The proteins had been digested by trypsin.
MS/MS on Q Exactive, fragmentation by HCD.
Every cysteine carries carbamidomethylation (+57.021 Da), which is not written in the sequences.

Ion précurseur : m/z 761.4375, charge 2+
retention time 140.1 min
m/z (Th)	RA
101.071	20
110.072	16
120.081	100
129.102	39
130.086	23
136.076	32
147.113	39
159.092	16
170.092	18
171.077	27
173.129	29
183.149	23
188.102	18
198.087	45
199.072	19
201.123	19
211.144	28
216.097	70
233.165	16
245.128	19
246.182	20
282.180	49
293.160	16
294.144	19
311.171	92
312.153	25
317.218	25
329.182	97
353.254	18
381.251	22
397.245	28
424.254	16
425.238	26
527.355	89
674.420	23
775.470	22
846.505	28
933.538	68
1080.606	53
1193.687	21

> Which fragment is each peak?
- 147.11: y1
- 246.18: y2
- 317.22: y3
- 527.36: y5
- 674.42: y6
- 775.47: y7
- 846.51: y8
- 933.54: y9
- 1080.61: y10
- 1193.69: y11
- 216.10: b2
- 329.18: b3
- 129.10: y1-H2O
- 130.09: y1-NH3
- 198.09: b2-H2O
- 199.07: b2-NH3
- 311.17: b3-H2O
- 312.15: b3-NH3
- 424.25: b4-H2O
- 425.24: b4-NH3
- 101.07: a1
- 188.10: a2
- 173.13: internal-SL-CO
- 183.15: internal-PL-CO
- 201.12: internal-SL
- 211.14: internal-PL
- 245.13: internal-FP
- 282.18: internal-PLA
- 381.25: internal-PLAV
- 120.08: imm(F)

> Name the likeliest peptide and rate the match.
QSLLFSATFPLAVK (99%)

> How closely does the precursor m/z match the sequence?
The deviation from the calculated m/z of 761.4374 is +0.1 ppm.

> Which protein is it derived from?
ATP-dependent RNA helicase DHH1 (DASC09_008860, A0AAV5QFQ7, Saccharomycopsis crataegensis), residues 205 to 218.